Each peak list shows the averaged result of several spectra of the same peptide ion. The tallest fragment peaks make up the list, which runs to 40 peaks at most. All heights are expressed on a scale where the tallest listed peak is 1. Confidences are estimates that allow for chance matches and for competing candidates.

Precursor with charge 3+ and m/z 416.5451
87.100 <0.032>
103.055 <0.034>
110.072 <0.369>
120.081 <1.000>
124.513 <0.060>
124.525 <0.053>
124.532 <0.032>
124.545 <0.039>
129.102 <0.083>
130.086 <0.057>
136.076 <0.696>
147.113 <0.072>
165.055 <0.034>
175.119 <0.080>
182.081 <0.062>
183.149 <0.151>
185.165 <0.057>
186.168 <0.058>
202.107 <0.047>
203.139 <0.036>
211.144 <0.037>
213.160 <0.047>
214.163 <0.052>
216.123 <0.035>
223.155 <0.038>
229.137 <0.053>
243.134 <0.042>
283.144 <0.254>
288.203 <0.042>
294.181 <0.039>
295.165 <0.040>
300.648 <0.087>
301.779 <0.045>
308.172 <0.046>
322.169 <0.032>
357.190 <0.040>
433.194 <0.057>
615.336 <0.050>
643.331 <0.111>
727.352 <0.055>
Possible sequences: {"FYPLHTGHIY": 0.90}
PTMs: none
Calculated mass: 1246.6135 Da
Explained intensity: 68%
Bonds covered: 3 of 9
Fragment matches:
87.100 <0.032> ?
103.055 <0.034> ?
110.072 <0.369> H immonium
120.081 <1.000> F immonium
124.513 <0.060> ?
124.525 <0.053> ?
124.532 <0.032> ?
124.545 <0.039> ?
129.102 <0.083> ?
130.086 <0.057> ?
136.076 <0.696> Y immonium
147.113 <0.072> ?
165.055 <0.034> ?
175.119 <0.080> ?
182.081 <0.062> y1
183.149 <0.151> int(PL-CO)
185.165 <0.057> ?
186.168 <0.058> ?
202.107 <0.047> ?
203.139 <0.036> ?
211.144 <0.037> int(PL)
213.160 <0.047> ?
214.163 <0.052> ?
216.123 <0.035> ?
223.155 <0.038> ?
229.137 <0.053> ?
243.134 <0.042> ?
283.144 <0.254> a2
288.203 <0.042> ?
294.181 <0.039> ?
295.165 <0.040> y2
300.648 <0.087> ?
301.779 <0.045> ?
308.172 <0.046> int(GHI)
322.169 <0.032> ?
357.190 <0.040> ?
433.194 <0.057> int(HTGH)
615.336 <0.050> ?
643.331 <0.111> int(PLHTGH)
727.352 <0.055> y6

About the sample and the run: Sample from Escherichia coli. The data were collected using HCD fragmentation.